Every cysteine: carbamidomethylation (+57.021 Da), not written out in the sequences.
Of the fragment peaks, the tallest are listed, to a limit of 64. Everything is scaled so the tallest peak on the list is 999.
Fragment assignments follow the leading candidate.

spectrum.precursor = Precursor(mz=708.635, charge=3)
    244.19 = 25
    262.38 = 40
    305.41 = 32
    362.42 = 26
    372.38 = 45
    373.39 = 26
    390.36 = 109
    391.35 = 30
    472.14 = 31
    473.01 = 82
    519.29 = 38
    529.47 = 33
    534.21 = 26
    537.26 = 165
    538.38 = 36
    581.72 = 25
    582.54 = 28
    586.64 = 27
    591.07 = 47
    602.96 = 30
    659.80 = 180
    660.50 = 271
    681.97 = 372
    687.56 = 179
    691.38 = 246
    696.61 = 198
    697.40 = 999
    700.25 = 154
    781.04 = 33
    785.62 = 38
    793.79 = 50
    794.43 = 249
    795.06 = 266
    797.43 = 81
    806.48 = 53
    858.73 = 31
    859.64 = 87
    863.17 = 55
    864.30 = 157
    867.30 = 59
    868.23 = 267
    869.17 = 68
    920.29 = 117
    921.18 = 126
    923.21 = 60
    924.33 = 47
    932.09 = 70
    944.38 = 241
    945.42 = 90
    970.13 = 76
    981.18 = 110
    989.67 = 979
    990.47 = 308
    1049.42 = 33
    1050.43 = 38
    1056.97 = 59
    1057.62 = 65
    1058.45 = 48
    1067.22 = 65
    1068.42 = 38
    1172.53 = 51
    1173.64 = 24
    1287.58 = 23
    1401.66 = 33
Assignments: 390.36 is y3, 537.26 is y4, 362.42 is y5^2, 534.21 is y8^2, 591.07 is y9^2, 700.25 is y11^2, 797.43 is b8, 944.38 is b9, 473.01 is b9^2, 1057.62 is b10, 529.47 is b10^2, 1172.53 is b11, 1287.58 is b12, 1401.66 is b13, 794.43 is b14^2, 868.23 is b15^2, 932.09 is b16^2, 989.67 is b17^2, 244.19 is y2-18, 519.29 is y4-18, 1049.42 is y8-18, 1050.43 is y8-17, 920.29 is y15-18^2 or y15-17^2, 391.35 is y3 M+1, 538.38 is y4 M+1, 945.42 is b9 M+1, 1058.45 is b10 M+1, 1173.64 is b11 M+1
Candidate: APVIDDDAM[+15.9949]IDDNWM[+15.9949]KDQ
Confidence in the match: 95%
PTMs: oxidation on M9 and oxidation on M15; Bond coverage: 11 of 17; Precursor neutral mass: 2122.883 Da

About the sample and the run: Species listed for the study: Synechococcus sp. and Picosynechococcus sp. PCC 7002. Conditions of this sample: strain: PCC 7002; material: cells; medium: A+ medium, 37 °C, continuous light; treatment: biotin-phenol 2.5 mM 30 min then H2O2 10 mM 1 min (APEX2 labelling); extract: streptavidin enrichment of biotinylated proteins, on-bead trypsin digest. enzyme=trypsin. The mass spectrometer used for acquisition was Q Exactive HF-X. Expect fragment mass errors of up to 0.5 m/z.